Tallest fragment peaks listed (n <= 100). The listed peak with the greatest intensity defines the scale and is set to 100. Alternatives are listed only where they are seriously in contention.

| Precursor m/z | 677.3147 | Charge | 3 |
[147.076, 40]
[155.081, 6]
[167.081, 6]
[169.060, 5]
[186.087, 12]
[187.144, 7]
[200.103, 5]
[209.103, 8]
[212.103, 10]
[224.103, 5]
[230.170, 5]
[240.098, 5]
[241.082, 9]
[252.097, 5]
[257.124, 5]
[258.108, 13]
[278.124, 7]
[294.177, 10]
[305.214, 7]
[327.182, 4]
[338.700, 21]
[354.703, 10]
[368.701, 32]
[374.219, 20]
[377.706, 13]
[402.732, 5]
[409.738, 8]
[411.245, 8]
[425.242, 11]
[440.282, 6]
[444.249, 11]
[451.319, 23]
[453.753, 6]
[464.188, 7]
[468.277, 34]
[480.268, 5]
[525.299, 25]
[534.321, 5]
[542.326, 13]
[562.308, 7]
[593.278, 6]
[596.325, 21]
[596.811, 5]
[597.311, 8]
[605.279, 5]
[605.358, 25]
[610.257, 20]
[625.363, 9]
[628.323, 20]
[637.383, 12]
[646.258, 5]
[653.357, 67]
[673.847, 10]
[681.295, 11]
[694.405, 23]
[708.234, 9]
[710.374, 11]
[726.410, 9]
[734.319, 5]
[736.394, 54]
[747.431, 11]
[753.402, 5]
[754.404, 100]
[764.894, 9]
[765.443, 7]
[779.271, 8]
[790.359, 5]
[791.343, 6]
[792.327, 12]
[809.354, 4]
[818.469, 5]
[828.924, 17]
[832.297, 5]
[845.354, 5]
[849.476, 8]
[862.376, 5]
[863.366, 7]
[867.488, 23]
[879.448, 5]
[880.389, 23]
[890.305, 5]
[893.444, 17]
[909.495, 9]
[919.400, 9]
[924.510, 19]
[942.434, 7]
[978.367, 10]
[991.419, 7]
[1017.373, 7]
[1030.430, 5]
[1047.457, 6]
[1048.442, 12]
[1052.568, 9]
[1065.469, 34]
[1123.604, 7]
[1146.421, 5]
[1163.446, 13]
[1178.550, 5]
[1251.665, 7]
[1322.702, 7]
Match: [TMTpro]-YGQTLGQAQAHS[Phospho]QEQ, probability 0.99
Modified residues: a TMTpro tag on the N-terminus and phosphorylation on S12; Formula: C76[13C]7H130N23[15N]2O32P; Theoretical neutral mass: 2028.9227 Da; Precursor mass error: -0.2 ppm; Matched intensity: 54%; Bonds covered: 11 of 14; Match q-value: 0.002; Source protein: Far upstream element-binding protein 3 (FUBP3, Q96I24); Residues: 558-572; Neutral mass: 2028.922 Da; Peptide ends: one end was not made by the enzyme; Order not shown by the fragments: H11-E14
Annotation: 147.08 y1 | 186.09 GQ internal | 200.10 QA internal | 209.10 AH internal | 257.12 GQA internal | 258.11 y2-H2O | 305.21 whole tag | 440.28 a1 | 468.28 b1 | 525.30 b2 | 610.26 y5-H3PO4 | 625.36 a3 | 653.36 b3 | 681.30 y6-H3PO4 | 708.23 y5 | 726.41 a4 | 736.39 b4-H2O | 754.40 b4 | 764.89 b12-H3PO4++ | 779.27 y6 | 809.35 y7-H3PO4 | 828.92 b13-H3PO4++ | 849.48 b5-H2O | 867.49 b5 | 880.39 y8-H3PO4 | 890.31 y7-NH3 | 893.44 b14-H3PO4++ | 924.51 b6 | 942.43 b14++ | 978.37 y8 | 1052.57 b7 | 1065.47 y10-H3PO4 | 1123.60 b8 | 1146.42 y10-NH3 | 1163.45 y10 | 1178.55 y11-H3PO4 | 1251.67 b9 | 1322.70 b10

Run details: This one is from Homo sapiens. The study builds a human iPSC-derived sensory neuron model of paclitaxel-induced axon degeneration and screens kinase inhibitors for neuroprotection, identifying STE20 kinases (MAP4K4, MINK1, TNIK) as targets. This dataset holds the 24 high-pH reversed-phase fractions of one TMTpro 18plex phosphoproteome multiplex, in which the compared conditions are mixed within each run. SDS lysis, reduction/alkylation, methanol/chloroform precipitation, Lys-C/trypsin digestion, Fe-NTA phosphopeptide enrichment, TMTpro 18plex labelling, high-pH reversed-phase fractionation into 24 fractions, LC-MS/MS on Orbitrap Ascend. The protein sample was treated with trypsin for digestion. Recorded with HCD fragmentation (instrument: Orbitrap Ascend).